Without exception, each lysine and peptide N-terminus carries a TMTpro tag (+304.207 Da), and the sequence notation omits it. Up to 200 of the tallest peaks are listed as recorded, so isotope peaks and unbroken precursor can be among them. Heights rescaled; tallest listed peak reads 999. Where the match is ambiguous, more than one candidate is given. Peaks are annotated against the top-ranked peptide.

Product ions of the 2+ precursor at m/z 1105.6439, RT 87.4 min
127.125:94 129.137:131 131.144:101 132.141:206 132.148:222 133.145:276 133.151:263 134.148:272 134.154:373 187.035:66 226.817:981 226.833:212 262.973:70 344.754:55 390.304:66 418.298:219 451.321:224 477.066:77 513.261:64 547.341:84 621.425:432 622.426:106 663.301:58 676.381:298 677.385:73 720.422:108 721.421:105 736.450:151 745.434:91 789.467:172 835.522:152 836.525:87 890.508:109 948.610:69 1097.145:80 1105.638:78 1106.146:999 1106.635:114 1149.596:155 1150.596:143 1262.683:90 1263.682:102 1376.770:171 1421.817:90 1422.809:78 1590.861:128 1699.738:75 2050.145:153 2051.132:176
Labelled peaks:
451.321 y1
621.425 y3
736.450 y4
835.522 y5
948.610 y6
1421.817 y11
418.298 b1
547.341 b2
676.381 b3
789.467 b4
890.508 b5
1149.596 b8
1262.683 b9
390.304 a1
1105.638 precursor^2
127.125 reporter ion
129.137 reporter ion
131.144 reporter ion
132.141 reporter ion
132.148 reporter ion
133.145 reporter ion
133.151 reporter ion
134.148 reporter ion
134.154 reporter ion
622.426 y3 isotope
677.385 b3 isotope
836.525 y5 isotope
1150.596 b8 isotope
1263.682 b9 isotope
1422.809 y11 isotope
Candidates:
* LEEITSGDLIVDGLK (0.99)
Mods: only the fixed ones
Chemical formula: C86[13C]14H170N18[15N]4O32
Error: +1.4 ppm
Bonds covered: 11 of 14
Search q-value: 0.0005
Measured neutral mass: 2209.273 Da
Residues whose order the peaks leave open: S6-D8, G13-L14

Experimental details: For digestion, trypsin was used. MS instrument: Orbitrap Fusion Lumos.